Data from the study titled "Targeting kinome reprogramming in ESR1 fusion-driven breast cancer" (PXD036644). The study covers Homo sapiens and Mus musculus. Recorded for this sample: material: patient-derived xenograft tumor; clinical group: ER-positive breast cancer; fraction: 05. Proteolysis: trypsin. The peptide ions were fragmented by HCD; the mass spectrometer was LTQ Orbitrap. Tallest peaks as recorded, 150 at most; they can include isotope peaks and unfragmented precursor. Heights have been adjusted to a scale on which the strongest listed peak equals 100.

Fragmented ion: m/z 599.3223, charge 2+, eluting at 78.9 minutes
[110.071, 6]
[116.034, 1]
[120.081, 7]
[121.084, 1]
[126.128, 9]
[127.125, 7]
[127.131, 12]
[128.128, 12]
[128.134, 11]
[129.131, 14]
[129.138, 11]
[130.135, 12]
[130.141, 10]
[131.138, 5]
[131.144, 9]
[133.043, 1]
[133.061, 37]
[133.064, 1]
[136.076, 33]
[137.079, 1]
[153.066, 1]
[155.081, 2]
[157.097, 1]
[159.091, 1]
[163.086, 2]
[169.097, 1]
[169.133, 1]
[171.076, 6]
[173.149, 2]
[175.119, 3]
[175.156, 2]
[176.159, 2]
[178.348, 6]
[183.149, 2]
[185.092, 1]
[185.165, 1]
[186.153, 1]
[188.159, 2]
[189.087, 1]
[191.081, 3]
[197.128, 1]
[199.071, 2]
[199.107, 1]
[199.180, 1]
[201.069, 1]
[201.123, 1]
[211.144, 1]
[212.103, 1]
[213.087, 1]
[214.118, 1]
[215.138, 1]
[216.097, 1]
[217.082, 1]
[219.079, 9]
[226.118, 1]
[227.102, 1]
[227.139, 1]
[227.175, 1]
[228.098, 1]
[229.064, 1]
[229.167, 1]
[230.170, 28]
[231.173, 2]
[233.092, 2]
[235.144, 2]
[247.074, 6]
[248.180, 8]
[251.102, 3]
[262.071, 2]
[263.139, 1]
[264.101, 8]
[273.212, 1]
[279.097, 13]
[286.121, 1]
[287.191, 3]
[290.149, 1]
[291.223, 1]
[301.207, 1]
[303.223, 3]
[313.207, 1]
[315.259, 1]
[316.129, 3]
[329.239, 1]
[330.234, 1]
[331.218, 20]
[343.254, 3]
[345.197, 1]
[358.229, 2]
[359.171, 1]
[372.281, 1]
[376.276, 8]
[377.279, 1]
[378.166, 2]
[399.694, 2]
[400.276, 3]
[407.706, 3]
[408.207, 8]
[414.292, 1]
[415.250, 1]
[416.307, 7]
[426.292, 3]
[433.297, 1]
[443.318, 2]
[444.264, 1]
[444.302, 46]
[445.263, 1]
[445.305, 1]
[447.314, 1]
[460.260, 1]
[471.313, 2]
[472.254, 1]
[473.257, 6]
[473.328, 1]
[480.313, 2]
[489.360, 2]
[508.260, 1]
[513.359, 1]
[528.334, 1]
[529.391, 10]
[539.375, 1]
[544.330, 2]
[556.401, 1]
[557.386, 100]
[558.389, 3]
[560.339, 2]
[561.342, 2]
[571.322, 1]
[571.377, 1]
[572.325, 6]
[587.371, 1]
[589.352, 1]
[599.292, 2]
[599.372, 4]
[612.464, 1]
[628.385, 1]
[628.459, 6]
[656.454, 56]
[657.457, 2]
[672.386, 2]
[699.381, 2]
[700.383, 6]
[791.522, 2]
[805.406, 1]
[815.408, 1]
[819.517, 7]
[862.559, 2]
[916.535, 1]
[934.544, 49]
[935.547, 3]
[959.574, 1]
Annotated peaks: 133.061 (y(1)), 264.101 (y(2)), 331.218 (b(1)), 444.302 (b(2)), 557.386 (b(3)), 656.454 (b(4)), 819.517 (b(5)), 934.544 (b(6)), 116.034 (y(1)-NH3), 247.074 (y(2)-NH3), 426.292 (b(2)-H2O), 539.375 (b(3)-H2O), 916.535 (b(6)-H2O), 303.223 (a(1)), 416.307 (a(2)), 529.391 (a(3)), 628.459 (a(4)), 791.522 (a(5)), 199.180 (int. LL-CO), 227.175 (int. LL), 235.144 (int. VY-CO), 251.102 (int. YD-CO), 263.139 (int. VY), 279.097 (int. YD), 378.166 (int. VYD), 136.076 (imm Y), 230.170 (whole tag), 126.128 (reporter), 127.125 (reporter), 127.131 (reporter), 128.128 (reporter), 128.134 (reporter), 129.131 (reporter), 129.138 (reporter), 130.135 (reporter), 130.141 (reporter), 131.138 (reporter), 131.144 (reporter), 137.079 (imm Y M+1), 231.173 (whole tag M+1), 445.305 (b(2) M+1), 558.389 (b(3) M+1), 657.457 (b(4) M+1), 935.547 (b(6) M+1)
Proposed sequence: (tmt)-TLLVYDMN
Confidence: 99%
Other possibilities: none close
Calculated mass: 1196.6314 Da; Intensity explained: 74%; Cleavages seen: 7 of 7; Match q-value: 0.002; Measured neutral mass: 1196.630 Da